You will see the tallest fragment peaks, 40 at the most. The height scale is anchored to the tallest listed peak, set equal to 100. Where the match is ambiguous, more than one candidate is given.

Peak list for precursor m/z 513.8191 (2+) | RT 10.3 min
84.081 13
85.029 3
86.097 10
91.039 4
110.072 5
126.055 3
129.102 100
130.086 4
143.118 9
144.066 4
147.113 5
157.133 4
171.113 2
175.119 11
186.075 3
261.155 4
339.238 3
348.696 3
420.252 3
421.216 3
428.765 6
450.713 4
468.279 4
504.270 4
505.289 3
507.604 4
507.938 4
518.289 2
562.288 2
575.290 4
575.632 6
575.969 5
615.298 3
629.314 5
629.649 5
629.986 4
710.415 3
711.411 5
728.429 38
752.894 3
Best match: GLKPLKENK
Assignment confidence: 99%
Mods: none
Matched intensity: 69%
Bond coverage: 5 of 8
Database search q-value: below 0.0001
Measured neutral mass: 1025.624 Da
Order taken from the database: G1-L2, P4-L5, K6-E7
Identified fragments:
84.081 13 imm(K-NH3)
85.029 3 unassigned
86.097 10 imm(L/I)
91.039 4 unassigned
110.072 5 unassigned
126.055 3 unassigned
129.102 100 y1-H2O
130.086 4 y1-NH3
143.118 9 a2
144.066 4 unassigned
147.113 5 y1
157.133 4 unassigned
171.113 2 b2
175.119 11 unassigned
186.075 3 unassigned
261.155 4 y2
339.238 3 int. LKP
348.696 3 unassigned
420.252 3 y7-NH3++
421.216 3 unassigned
428.765 6 y7++
450.713 4 unassigned
468.279 4 int. PLKE
504.270 4 unassigned
505.289 3 unassigned
507.604 4 unassigned
507.938 4 unassigned
518.289 2 y4
562.288 2 unassigned
575.290 4 unassigned
575.632 6 unassigned
575.969 5 unassigned
615.298 3 unassigned
629.314 5 unassigned
629.649 5 unassigned
629.986 4 unassigned
710.415 3 y6-H2O
711.411 5 y6-NH3
728.429 38 y6
752.894 3 unassigned

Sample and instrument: Biological source: Nasonia vitripennis. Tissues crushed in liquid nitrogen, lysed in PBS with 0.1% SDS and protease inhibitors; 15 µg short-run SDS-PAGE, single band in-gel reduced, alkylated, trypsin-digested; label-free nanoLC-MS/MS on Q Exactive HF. The peptides come from proteins digested with trypsin. Instrument used: Q Exactive HF.